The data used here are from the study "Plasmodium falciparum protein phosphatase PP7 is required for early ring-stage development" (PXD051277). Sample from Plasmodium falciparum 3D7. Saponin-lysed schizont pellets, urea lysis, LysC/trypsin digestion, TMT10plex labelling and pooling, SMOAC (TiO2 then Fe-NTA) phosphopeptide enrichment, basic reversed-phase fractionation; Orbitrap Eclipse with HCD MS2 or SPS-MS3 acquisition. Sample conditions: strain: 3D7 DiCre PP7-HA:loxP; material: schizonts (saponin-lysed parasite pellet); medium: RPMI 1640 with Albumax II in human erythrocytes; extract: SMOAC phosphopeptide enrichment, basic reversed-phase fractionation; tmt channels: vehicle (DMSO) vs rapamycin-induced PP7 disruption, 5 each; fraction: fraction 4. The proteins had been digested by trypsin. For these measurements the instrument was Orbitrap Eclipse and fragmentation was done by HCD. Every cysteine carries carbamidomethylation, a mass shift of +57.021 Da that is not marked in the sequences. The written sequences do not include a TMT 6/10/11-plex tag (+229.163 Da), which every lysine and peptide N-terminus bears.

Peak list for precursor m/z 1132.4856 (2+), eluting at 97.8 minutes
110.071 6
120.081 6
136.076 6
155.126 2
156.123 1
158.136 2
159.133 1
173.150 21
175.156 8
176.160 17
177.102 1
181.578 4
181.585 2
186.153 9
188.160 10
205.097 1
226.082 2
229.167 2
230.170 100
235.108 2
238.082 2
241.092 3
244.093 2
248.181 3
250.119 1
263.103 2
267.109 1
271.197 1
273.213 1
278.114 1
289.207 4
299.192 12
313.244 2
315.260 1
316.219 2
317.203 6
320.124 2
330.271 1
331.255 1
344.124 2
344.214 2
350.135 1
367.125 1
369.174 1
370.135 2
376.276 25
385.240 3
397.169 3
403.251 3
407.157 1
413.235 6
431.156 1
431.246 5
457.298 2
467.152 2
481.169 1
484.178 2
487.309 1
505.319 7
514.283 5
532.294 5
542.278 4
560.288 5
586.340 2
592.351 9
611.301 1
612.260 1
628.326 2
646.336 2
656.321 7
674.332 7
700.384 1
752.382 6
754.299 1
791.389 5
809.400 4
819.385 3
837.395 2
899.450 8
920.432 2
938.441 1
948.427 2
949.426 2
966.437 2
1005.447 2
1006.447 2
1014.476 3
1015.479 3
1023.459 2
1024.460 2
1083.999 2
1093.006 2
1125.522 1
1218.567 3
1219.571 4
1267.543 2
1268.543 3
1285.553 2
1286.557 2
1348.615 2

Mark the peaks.
376.276 y1 +K | 505.319 y2 +E | 592.351 y3 +S | 752.382 y4 +C | 899.450 y5 +F | 1014.476 y6 +D | 1218.567 y8 +GF | 397.169 b1 +S[Phospho] | 754.299 b4 +NEN | 487.309 y2-H2O | 413.235 b2-H3PO4 | 542.278 b3-H3PO4 | 656.321 b4-H3PO4 | 819.385 b5-H3PO4 | 948.427 b6-H3PO4 | 1005.447 b7-H3PO4 | 1267.543 b9-H3PO4 | 369.174 a1 | 612.260 a3 | 320.124 int GFD | 350.135 int YEG | 407.157 int ENY | 120.081 imm(F) | 136.076 imm(Y) | 230.170 tag ion | 949.426 b6-H3PO4 isotope | 1006.447 b7-H3PO4 isotope | 1015.479 y6 isotope | 1219.571 y8 isotope

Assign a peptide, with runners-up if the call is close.
1. S[Phospho]NENYEGFDFCSEK: 99%

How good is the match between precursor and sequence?
A theoretical m/z of 1132.4846 puts the error at +0.9 ppm.